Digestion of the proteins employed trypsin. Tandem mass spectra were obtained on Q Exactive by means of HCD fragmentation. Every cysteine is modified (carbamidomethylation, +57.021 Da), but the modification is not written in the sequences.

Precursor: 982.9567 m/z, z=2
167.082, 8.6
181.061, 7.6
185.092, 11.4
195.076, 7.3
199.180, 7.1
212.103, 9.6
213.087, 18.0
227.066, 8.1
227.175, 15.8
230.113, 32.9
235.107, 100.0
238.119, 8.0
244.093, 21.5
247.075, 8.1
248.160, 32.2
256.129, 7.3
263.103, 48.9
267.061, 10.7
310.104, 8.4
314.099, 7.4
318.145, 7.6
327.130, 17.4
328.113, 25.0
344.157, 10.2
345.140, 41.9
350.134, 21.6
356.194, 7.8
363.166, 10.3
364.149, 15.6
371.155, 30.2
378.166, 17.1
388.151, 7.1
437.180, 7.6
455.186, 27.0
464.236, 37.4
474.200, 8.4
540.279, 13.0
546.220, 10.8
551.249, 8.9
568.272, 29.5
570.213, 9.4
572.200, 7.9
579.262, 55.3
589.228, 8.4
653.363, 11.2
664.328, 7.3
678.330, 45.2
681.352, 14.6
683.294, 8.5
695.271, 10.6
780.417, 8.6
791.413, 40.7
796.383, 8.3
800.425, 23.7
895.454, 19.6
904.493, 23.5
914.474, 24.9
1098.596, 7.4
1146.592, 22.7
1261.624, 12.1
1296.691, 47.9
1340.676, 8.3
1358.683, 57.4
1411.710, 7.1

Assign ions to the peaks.
y2 = 248.16 | y4 = 464.24 | y5 = 579.26 | y6 = 678.33 | y7 = 791.41 | y8 = 904.49 | y11 = 1146.59 | y12 = 1261.62 | y13 = 1358.68 | b2 = 263.10 | b3 = 364.15 | y13-H2O = 1340.68 | b4-H2O = 474.20 | b5-H2O = 589.23 | a2 = 235.11 | DP-CO internal = 185.09 | LL-CO internal = 199.18 | TQ-H2O internal = 212.10 | DP internal = 213.09 | LL internal = 227.18 | TQ internal = 230.11 | QD internal = 244.09 | PDGG internal = 327.13 | DPD internal = 328.11 | TQD internal = 345.14 | GGQL internal = 356.19 | PDGGQ internal = 455.19 | PDGGQL internal = 568.27

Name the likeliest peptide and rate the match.
DFTQDPDGGQLLVDSETK (prob. 0.99)

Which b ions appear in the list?
b2 and b3.

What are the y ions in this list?
y2, y4, y5, y6, y7, y8, y11, y12 and y13.

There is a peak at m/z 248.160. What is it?
The peak at m/z 248.160 comes from y2, that is, the last 2 residues (TK), charge 1+.